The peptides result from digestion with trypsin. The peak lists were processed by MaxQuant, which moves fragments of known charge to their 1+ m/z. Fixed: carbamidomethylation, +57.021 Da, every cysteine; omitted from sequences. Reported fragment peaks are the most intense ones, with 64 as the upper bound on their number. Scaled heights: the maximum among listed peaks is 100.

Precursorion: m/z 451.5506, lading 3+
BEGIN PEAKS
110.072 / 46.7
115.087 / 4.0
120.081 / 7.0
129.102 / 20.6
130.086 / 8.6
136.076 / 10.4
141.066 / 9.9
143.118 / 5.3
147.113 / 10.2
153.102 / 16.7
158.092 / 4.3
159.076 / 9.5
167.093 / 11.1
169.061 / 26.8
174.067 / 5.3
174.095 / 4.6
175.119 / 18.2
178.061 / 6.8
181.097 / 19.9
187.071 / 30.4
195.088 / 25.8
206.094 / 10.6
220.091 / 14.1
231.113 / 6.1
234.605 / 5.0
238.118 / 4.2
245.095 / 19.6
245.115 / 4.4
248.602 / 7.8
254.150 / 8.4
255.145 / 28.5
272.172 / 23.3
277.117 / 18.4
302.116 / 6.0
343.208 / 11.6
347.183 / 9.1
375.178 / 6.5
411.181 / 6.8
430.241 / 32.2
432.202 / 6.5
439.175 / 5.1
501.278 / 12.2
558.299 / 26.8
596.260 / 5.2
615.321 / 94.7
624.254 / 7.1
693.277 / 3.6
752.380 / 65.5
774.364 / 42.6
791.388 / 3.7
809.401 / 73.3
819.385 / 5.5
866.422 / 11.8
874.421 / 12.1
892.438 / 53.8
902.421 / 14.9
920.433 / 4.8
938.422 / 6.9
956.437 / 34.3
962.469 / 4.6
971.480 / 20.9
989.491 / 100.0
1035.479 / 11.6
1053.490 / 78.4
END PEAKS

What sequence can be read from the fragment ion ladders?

From precursor m/z 451.5506 and charge 3+, the neutral mass comes to 1351.630 Da.

y series, reading in from the C-terminus, initial value water plus a proton (19.018):
y1 175.119: +156.101 = R
y2 272.172: +97.053 = P
y3 343.208: +71.036 = A
y4 430.241: +87.033 = S
y5 501.278: +71.037 = A
y6 558.299: +57.021 = G
y7 615.321: +57.022 = G
y8 752.380: +137.059 = H
y9 809.401: +57.021 = G
y10 956.437: +147.036 = M(+15.99)
y11 1053.490: +97.053 = P
From the last y ion to the whole peptide (MH+): 299.15 = maybe L/I + W; order not shown

Partial sequence: {299.15}PM[+15.9949]GHGGASAPR.

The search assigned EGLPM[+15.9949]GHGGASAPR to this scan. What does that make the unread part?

299.15 = EGL (calculated 299.148)
The whole peptide comes to 1351.630 Da, against 1351.630 measured.

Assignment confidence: secure, 99%
Fragment assignments: 989.491 (y11-CH4SO), 615.321 (y7), 1053.490 (y11), 809.401 (y9), 752.380 (y8), 892.438 (y10-CH4SO), 110.072 (imm(H)), 956.437 (y10), 430.241 (y4), 187.071 (b2), 255.145 (y2-NH3), 558.299 (y6), 169.061 (b2-H2O), 195.088 (int. GH), 272.172 (y2), 245.095 (int. PM[+15.9949]), 175.119 (y1), 501.278 (y5), 1035.479 (y11-H2O), 343.208 (y3), 167.093 (int. GH-CO), 159.076 (a2), 938.422 (y10-H2O), 302.116 (int. PM[+15.9949]G), 439.175 (int. PM[+15.9949]GH), 158.092 (y1-NH3), 791.388 (y9-H2O)